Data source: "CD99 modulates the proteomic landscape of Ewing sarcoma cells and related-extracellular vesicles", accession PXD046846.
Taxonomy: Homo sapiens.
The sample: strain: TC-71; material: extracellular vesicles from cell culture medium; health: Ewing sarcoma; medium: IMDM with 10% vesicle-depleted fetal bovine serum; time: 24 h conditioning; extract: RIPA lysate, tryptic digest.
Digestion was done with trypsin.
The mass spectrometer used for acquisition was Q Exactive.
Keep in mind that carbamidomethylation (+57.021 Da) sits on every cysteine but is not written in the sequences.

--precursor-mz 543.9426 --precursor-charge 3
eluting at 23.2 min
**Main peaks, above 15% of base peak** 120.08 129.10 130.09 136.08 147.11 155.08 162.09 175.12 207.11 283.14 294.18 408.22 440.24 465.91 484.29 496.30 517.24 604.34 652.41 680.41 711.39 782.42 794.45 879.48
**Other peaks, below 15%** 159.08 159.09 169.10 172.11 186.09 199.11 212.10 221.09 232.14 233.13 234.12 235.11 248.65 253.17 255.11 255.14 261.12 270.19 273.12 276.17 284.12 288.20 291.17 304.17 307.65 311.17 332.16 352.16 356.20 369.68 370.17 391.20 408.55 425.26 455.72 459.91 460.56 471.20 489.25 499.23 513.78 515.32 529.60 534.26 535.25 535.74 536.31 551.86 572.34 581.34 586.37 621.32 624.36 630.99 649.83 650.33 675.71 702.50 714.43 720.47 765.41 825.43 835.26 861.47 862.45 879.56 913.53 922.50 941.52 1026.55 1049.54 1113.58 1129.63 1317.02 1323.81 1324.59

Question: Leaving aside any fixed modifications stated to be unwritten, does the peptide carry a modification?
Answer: Modifications to report: none.

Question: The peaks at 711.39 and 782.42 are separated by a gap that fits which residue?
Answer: Spacing 71.03 -> alanine (A), residue mass 71.04.

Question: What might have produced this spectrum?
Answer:
#1 FSPGQSFPASQAHLR [0.99]

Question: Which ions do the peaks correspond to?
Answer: 120.08 is immonium F, 155.08 is int(PG), 159.08 is int(AS), 169.10 is int(PA), 175.12 is y1+, 186.09 is int(GQ), 207.11 is a2+, 235.11 is b2+, 248.65 is y4++, 255.11 is int(GQS-H2O), 270.19 is y2-H2O+, 273.12 is int(GQS), 283.14 is int(PGQ), 288.20 is y2+, 304.17 is a3+, 332.16 is b3+, 356.20 is y6++, 370.17 is int(SPGQ), 425.26 is y3+, 440.24 is y8++, 465.91 is y13+++, 489.25 is a5+, 496.30 is y4+, 499.23 is b5-H2O+, 513.78 is y9++, 517.24 is b5+, 621.32 is y11++, 624.36 is y5+, 649.83 is y12++, 650.33 is y12++ isotope, 711.39 is y6+, 782.42 is y7+, 861.47 is y8-H2O+, 862.45 is y8-NH3+, 879.48 is y8+, 1026.55 is y9+, 1113.58 is y10+